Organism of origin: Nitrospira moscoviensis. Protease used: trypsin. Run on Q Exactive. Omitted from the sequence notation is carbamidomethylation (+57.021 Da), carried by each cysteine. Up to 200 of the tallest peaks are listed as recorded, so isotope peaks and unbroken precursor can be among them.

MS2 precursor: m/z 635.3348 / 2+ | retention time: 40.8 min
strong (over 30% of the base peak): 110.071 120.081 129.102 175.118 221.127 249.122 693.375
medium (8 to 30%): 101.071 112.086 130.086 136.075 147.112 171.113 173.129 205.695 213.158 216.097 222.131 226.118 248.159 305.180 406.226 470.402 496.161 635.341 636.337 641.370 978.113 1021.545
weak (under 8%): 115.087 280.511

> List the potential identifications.
TFTNISTVTGTK
Confidence: 0.99

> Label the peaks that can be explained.
120.08 immonium F, 129.10 y1-H2O, 130.09 y1-NH3, 147.11 y1, 216.10 TN internal, 221.13 a2, 222.13 a2 13C, 248.16 y2, 249.12 b2, 305.18 y3, 406.23 y4, 693.38 y7, 1021.55 y10

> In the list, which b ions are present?
b2.

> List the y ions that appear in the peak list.
y1, y2, y3, y4, y7 and y10.

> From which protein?
Uncharacterized protein (NITMOv2_2068, A0A0K2GC11), residues 69 to 80.

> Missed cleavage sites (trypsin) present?
Zero.